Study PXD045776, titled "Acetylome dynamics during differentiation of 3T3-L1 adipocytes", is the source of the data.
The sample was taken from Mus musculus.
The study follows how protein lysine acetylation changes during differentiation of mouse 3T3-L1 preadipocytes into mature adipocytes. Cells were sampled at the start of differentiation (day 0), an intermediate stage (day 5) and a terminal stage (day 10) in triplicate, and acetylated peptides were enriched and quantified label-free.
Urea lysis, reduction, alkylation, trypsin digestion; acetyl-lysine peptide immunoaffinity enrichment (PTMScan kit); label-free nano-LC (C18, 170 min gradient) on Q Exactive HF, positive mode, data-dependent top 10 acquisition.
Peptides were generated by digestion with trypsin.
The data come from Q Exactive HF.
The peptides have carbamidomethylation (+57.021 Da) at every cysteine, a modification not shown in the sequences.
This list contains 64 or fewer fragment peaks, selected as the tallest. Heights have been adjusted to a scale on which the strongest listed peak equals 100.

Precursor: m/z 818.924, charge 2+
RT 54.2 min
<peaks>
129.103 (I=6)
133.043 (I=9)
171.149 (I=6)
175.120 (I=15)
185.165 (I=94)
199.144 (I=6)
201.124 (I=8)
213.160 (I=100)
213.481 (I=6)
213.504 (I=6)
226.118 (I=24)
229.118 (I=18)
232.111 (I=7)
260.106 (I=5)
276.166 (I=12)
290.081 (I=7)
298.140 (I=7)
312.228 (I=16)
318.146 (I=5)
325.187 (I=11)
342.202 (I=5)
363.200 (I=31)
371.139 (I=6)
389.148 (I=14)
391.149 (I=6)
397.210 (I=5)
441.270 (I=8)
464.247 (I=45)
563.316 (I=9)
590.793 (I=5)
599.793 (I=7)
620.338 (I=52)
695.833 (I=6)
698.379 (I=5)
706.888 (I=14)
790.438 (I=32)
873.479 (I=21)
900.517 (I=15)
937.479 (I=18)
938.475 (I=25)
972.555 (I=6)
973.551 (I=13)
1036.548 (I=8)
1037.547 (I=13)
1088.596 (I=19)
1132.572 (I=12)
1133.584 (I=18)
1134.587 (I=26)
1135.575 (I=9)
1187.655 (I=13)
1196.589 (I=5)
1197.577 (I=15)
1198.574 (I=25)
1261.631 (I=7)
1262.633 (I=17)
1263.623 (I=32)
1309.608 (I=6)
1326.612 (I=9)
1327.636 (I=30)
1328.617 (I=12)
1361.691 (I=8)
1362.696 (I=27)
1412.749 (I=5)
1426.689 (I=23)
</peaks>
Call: LVVECVM(+15.99)K(+42.01)GVTSTR, probability 99%
Molecular formula: C68H121N19O23S2
Monoisotopic mass: 1635.8324 Da
Share of listed intensity explained: 54%
Cleavages seen: 12 of 13
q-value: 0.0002
Neutral mass: 1635.833 Da
Stretches of unproven order: L1-V2
Ion assignments: b2 at 213.16 | a2 at 185.17 | y6 at 620.34 | y4 at 464.25 | y7 at 790.44 | y3 at 363.20 | y8-CH4SO at 873.48 | internal-VE at 229.12 | y8 at 937.48 | b3 at 312.23 | y1 at 175.12 | internal-VEC at 389.15 | y2 at 276.17 | y5 at 563.32 | immonium C(cam) at 133.04 | b12 at 1361.69 | b4 at 441.27 | y9 at 1036.55 | internal-VT at 201.12 | y11-CH4SO at 1261.63 | internal-CV-CO at 232.11 | internal-EC at 290.08 | internal-VV-CO at 171.15 | y9-CH4SO at 972.56 | internal-VV at 199.14 | internal-VEC-H2O at 371.14 | y10 at 1196.59 | internal-CV at 260.11